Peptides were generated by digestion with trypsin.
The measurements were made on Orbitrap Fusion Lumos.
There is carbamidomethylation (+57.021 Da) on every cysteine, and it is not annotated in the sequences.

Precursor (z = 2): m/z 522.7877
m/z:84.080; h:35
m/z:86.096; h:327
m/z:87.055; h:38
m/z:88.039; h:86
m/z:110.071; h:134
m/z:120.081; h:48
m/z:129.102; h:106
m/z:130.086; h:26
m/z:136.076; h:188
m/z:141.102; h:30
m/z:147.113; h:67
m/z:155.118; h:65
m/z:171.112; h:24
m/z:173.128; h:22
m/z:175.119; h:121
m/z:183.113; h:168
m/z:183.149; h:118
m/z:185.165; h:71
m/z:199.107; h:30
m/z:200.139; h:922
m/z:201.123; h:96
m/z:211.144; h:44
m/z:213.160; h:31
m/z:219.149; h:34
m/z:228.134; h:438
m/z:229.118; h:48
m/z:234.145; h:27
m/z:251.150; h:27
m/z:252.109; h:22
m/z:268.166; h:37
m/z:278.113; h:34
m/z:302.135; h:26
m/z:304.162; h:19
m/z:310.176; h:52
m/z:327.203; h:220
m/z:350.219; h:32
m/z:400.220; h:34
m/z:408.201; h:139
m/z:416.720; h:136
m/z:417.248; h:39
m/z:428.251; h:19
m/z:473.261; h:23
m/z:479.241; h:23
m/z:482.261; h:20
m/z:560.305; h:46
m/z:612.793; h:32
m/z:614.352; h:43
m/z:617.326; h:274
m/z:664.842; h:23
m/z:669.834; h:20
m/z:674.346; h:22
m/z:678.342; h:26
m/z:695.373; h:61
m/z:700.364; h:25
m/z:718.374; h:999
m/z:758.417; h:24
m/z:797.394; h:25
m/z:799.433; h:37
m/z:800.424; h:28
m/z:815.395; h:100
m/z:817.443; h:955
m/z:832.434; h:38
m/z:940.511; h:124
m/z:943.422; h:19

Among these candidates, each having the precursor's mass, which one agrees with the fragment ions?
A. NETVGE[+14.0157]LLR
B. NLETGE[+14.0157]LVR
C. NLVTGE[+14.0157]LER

C; NLVTGE[+14.0157]LER.

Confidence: 0.90
Peak labels:
m/z 718.374: y_6
m/z 817.443: y_7
m/z 200.139: a_2
m/z 228.134: b_2
m/z 86.096: immonium L/I
m/z 617.326: y_5
m/z 327.203: b_3
m/z 183.113: int VT-18
m/z 175.119: y_1
m/z 201.123: int VT
m/z 185.165: int LV-28
m/z 310.176: b_3-17
m/z 560.305: y_4
m/z 417.248: y_3
m/z 87.055: a_1
m/z 799.433: y_7-18
m/z 400.220: y_3-17
m/z 213.160: int LV
m/z 302.135: int TGE[+14.0157]
m/z 700.364: y_6-18
m/z 173.128: int VT-28
m/z 304.162: y_2
m/z 428.251: b_4